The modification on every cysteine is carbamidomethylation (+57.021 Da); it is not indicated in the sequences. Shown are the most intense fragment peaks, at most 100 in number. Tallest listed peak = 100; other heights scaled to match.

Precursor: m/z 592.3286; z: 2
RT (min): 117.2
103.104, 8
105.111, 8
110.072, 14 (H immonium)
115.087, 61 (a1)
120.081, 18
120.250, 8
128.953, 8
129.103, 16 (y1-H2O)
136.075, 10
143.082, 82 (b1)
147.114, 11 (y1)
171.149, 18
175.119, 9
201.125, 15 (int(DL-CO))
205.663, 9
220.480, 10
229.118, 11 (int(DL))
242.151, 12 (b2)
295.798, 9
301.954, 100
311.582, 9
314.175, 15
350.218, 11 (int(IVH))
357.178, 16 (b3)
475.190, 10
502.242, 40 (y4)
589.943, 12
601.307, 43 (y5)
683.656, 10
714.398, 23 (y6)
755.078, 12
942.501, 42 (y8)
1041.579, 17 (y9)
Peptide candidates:
1. (carb)-VVDLIVHMSK (prob. 0.70)

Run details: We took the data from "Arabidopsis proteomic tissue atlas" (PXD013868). Sample organism: Arabidopsis thaliana. Experimental condition: strain: Columbia-0; genotype: wild type. Peptides were generated by digestion with trypsin. Instrument: Q Exactive HF (fragmentation by HCD).